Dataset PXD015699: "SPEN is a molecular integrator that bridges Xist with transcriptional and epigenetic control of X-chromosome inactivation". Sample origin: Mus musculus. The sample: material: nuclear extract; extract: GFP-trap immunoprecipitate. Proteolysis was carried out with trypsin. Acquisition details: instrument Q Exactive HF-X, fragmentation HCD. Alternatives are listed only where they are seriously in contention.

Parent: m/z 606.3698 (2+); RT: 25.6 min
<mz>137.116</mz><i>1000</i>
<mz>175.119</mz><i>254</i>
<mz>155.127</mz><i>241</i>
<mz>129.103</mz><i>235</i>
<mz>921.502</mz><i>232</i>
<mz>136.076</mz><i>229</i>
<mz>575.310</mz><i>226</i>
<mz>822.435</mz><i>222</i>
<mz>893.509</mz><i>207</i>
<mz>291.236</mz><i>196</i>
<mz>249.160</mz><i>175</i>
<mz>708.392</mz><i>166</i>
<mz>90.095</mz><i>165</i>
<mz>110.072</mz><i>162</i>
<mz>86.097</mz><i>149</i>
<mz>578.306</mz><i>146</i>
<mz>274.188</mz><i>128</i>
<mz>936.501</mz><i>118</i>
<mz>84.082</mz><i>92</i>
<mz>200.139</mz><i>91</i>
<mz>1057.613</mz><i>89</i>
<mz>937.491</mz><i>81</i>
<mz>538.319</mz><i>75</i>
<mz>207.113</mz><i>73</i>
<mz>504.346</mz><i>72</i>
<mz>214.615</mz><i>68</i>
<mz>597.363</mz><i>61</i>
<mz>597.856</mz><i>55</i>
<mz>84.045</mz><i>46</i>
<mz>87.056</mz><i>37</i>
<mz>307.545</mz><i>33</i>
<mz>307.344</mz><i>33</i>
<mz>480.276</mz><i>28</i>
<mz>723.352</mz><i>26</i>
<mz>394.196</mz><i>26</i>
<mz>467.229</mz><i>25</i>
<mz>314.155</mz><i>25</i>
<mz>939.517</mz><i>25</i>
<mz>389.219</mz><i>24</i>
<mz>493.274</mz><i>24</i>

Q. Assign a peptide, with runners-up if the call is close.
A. LR(+10.01)AEIDNVK(+8.01)K(+8.01)
ID confidence: 99%
Also possible: none

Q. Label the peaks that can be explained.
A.
y1-H2O 137.116
y1 155.127
b8 921.502
b7 822.435
a8 893.509
y2 291.236
b6 708.392
imm(L/I) 86.097
b9 1057.613
y4 504.346
precursor-H2O^2 597.363
precursor-NH3^2 597.856
imm(E-H2O) 84.045
imm(N) 87.056
b4 480.276

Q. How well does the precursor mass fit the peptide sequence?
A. Expected m/z 606.3695; deviation +0.5 ppm.

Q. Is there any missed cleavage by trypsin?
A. None.